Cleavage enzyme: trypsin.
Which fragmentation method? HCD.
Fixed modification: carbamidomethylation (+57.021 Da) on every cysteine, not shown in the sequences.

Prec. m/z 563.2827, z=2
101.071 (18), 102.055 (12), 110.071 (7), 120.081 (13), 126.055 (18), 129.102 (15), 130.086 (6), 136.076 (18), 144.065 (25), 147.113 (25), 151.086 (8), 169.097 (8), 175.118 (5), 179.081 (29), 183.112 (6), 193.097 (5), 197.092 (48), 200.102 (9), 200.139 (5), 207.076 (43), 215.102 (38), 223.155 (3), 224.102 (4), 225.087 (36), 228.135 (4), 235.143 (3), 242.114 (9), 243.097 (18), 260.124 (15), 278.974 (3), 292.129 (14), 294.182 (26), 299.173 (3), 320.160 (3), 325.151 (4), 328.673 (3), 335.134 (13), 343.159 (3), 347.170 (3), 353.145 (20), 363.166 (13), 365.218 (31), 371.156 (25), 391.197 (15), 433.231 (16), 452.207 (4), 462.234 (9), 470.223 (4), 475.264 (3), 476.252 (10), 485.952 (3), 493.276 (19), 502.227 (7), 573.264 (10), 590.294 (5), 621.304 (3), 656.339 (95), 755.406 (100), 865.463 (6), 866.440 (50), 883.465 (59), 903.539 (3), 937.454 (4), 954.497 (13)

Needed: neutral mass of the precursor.
Subtract 1.00728 from the m/z and multiply the result by 2: 1124.551 Da.

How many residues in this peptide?
Number of residues: 9.

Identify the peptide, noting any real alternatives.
{"[Acetyl]-EAQVYQAFK": 0.99}

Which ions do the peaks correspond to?
101.071 = imm Q; 102.055 = imm E; 120.081 = imm F; 129.102 = y1-18; 130.086 = y1-17; 136.076 = imm Y; 144.065 = a1; 147.113 = y1; 200.102 = int. AQ; 200.139 = int. QV-28; 215.102 = a2; 225.087 = b2-18; 228.135 = int. QV; 243.097 = b2; 292.129 = int. YQ; 294.182 = y2; 299.173 = int. AQV; 320.160 = y5-17^2; 328.673 = y5^2; 343.159 = a3; 347.170 = int. QAF; 353.145 = b3-18; 363.166 = int. YQA; 365.218 = y3; 371.156 = b3; 391.197 = int. QVY; 462.234 = int. AQVY; 470.223 = b4; 475.264 = y4-18; 476.252 = y4-17; 493.276 = y4; 656.339 = y5; 755.406 = y6; 866.440 = y7-17; 883.465 = y7; 954.497 = y8